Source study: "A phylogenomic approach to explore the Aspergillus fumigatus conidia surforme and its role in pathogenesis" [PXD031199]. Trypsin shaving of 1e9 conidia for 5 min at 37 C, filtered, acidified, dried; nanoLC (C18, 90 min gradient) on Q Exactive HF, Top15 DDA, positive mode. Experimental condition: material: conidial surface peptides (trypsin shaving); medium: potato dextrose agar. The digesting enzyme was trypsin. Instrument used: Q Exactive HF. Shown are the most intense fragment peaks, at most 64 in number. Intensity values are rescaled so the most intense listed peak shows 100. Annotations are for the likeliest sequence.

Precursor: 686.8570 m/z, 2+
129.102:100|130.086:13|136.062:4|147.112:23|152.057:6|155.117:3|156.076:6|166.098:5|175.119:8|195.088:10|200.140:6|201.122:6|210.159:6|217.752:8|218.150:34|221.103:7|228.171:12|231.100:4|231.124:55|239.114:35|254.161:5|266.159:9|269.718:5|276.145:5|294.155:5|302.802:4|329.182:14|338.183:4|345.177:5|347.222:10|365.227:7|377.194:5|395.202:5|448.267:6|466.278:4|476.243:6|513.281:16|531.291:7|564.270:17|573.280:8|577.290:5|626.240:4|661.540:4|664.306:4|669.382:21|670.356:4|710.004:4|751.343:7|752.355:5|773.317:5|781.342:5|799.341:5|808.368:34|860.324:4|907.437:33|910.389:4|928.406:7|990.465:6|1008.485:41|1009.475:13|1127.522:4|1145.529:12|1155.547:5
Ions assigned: 147.112 -> y1 +K; 218.150 -> y2 +A; 476.243 -> y4 +EE; 577.290 -> y5 +T; 664.306 -> y6 +S; 751.343 -> y7 +S; 808.368 -> y8 +G; 907.437 -> y9 +V; 1008.485 -> y10 +T; 1145.529 -> y11 +H; 573.280 -> y11²⁺; 228.171 -> b2 +VK; 365.227 -> b3 +H; 466.278 -> b4 +T; 1155.547 -> b11; 129.102 -> y1-H2O; 130.086 -> y1-NH3; 200.140 -> y2-H2O; 201.122 -> y2-NH3; 329.182 -> y3-H2O; 990.465 -> y10-H2O; 1127.522 -> y11-H2O; 564.270 -> y11-H2O²⁺; 210.159 -> b2-H2O; 347.222 -> b3-H2O; 448.267 -> b4-H2O; 1009.475 -> b10-NH3; 221.103 -> internal HT-H2O; 231.100 -> internal TE; 239.114 -> internal HT; 266.159 -> internal KH; 338.183 -> internal HTV; 345.177 -> internal TVGS; 395.202 -> internal HTVG
Suggested sequence: VKHTVGSSTEEAK (very strong, 99%)
PTMs: none
Elemental formula: C57H97N17O22
Error: +0.0 ppm
Intensity explained: 69%
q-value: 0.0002
Precursor neutral mass: 1371.699 Da
Order not shown by the fragments: V1-K2